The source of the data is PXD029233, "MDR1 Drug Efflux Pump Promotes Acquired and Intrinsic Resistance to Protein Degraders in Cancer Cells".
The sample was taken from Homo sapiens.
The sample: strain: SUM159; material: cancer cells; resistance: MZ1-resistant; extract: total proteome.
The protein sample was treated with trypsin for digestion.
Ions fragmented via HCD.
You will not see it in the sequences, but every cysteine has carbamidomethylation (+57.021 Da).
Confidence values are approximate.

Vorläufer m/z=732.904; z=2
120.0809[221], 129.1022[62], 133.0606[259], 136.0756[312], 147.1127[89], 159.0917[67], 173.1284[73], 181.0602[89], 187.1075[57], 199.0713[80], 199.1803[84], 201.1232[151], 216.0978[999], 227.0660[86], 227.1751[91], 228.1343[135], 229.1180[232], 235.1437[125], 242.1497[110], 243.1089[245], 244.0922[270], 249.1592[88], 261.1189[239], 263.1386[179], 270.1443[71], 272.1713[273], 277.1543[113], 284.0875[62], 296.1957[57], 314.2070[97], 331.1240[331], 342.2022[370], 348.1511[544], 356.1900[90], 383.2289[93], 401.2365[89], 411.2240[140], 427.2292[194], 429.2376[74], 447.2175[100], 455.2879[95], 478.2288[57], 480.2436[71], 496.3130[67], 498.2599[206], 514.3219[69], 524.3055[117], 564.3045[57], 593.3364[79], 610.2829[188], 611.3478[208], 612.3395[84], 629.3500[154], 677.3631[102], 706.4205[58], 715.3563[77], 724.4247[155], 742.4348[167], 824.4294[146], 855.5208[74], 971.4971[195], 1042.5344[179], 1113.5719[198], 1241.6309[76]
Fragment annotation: y1+ +N at 133.0606, y2+ +Q at 261.1189, y3+ +S at 348.1511, y4+ +V at 447.2175, y5+ +Y at 610.2829, b2+ +ID at 229.1180, b3+ +L at 342.2022, b4+ +L at 455.2879, b6+ +SS at 629.3500, b7+ +L at 742.4348, b8+ +I at 855.5208, y2-H2O+ at 243.1089, y2-NH3+ at 244.0922, y3-NH3+ at 331.1240, b5-H2O+ at 524.3055, b7-H2O+ at 724.4247, a2+ at 201.1232, a3+ at 314.2070, VS internal at 187.1075, LL-CO internal at 199.1803, SQ internal at 216.0978, LL internal at 227.1751, YV-CO internal at 235.1437, IY-CO internal at 249.1592, YV internal at 263.1386, IY internal at 277.1543, LLSS internal at 401.2365, DLLS internal at 429.2376, YVSQ internal at 478.2288, imm Y at 136.0756
Possible peptides:
- IDLLSSLIYVSQN 99%
Chemical formula: C66H109N15O22
Explained intensity: 61%
Cleavages seen: 10 of 12
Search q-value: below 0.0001
Protein: Receptor-interacting serine/threonine-protein kinase 1 (RIPK1, Q13546)
Location: 659-671
Protein's organism: Homo sapiens
Precursor neutral mass: 1463.793 Da
Residues whose order the peaks leave open: I1-D2